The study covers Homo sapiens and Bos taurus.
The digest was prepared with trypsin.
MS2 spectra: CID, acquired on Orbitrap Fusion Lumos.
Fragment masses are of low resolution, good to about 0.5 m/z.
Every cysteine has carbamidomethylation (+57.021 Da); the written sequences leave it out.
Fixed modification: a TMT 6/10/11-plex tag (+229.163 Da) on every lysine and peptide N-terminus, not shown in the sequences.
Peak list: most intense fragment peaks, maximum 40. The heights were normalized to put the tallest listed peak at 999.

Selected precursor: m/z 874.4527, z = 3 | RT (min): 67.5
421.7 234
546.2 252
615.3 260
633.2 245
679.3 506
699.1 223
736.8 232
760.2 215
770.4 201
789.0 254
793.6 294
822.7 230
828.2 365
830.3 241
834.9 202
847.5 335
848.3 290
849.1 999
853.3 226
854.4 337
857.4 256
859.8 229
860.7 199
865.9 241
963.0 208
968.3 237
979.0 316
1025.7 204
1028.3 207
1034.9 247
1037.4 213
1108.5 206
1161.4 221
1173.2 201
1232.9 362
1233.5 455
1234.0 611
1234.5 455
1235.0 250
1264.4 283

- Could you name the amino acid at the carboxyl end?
  Lysine, i.e. K.

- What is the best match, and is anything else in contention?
  AFTHTAQYDEAISDYFRK, confident

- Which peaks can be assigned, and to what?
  [(421.7, "y4^2"), (736.8, "y10^2"), (546.2, "y11^3"), (1161.4, "y17^2"), (633.2, "b9^2"), (963.0, "b15-H2O^2"), (679.3, "y3 or y9^2"), (968.3, "y14^2 or b7-H2O")]

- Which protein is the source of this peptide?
  Bifunctional purine biosynthesis protein ATIC (ATIC, P31939, Homo sapiens), residues 178 to 195 (shared; other genes: 1).

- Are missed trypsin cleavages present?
  Total missed: 1 (after R17).

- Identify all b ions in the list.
  b9.

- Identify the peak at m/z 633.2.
  The peak at m/z 633.2 is b9^2: the first 9 residues (AFTHTAQYD), charge 2+.